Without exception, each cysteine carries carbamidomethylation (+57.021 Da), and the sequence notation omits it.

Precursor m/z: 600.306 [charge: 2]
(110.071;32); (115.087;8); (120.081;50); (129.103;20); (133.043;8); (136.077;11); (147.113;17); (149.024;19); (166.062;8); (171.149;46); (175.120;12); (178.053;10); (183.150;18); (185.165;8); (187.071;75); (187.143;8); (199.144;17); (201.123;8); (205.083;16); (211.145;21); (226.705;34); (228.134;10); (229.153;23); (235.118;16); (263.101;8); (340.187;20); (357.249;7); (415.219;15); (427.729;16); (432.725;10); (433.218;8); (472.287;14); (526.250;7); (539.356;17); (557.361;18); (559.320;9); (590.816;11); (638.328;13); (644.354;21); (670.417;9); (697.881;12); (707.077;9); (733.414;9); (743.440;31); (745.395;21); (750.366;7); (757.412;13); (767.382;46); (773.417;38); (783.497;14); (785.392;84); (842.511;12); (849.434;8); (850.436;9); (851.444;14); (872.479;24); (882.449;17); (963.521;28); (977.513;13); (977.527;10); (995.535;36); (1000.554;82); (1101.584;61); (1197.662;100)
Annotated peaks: 110.071 Imm-H, 120.081 Imm-F, 187.071 y2-H2O, 205.083 y2, 228.134 b2, 340.187 PLE internal, 415.219 y4, 432.725 b8-H2O^2+, 433.218 b8-NH3^2+, 638.328 b6, 767.382 b7-H2O, 785.392 b7, 882.449 b8, 977.527 b9-H2O, 995.535 b9
Matches: {"INSHVSFPLEG": "99%"}
Molecular formula: C54H82N14O17; Monoisotopic mass: 1198.5982 Da; Share of listed intensity explained: 32%; Protein's organism: Homo sapiens; Observed mass: 1198.597 Da; Cleavage: one end was not made by the enzyme; Order not fixed by the main ion series: I1-N2, S3-S6, E10-G11

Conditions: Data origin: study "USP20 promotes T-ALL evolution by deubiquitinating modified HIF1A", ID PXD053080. Source organism: Homo sapiens. Sample details: material: cell lysate immunoprecipitate; genotype: USP20-Flag overexpression; treatment: anti-Flag (USP20-Flag) pull-down. The enzyme used for digestion was trypsin. Instrument used: Orbitrap Exploris 480. Fragment m/z values are singly charged equivalents where a charge could be assigned, and as recorded otherwise.